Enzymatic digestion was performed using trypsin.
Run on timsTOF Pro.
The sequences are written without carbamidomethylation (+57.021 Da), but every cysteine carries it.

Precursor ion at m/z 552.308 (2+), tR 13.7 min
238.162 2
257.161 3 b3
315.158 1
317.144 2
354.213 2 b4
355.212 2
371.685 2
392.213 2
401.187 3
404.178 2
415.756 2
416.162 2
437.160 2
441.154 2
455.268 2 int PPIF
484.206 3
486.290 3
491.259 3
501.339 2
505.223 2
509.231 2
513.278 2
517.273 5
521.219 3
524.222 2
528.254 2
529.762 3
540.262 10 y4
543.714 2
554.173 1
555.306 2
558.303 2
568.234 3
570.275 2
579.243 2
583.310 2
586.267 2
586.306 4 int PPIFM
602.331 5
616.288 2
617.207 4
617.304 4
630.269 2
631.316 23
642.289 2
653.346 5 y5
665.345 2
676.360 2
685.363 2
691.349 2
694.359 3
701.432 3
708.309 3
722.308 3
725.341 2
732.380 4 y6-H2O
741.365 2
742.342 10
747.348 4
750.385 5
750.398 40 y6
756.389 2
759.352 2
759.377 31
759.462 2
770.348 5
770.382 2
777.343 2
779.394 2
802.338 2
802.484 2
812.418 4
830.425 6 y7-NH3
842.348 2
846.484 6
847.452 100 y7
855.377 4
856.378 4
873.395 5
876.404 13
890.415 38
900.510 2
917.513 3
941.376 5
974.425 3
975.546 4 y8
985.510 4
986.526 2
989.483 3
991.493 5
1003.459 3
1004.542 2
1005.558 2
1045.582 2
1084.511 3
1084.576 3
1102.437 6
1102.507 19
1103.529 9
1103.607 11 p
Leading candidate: GAKPPIFMSR
P(correct): 99%
Elemental formula: C50H82N14O12S
Calculated mass: 1102.5957 Da
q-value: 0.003
Measured neutral mass: 1102.601 Da
Order taken from the database: G1-A2, F7-R10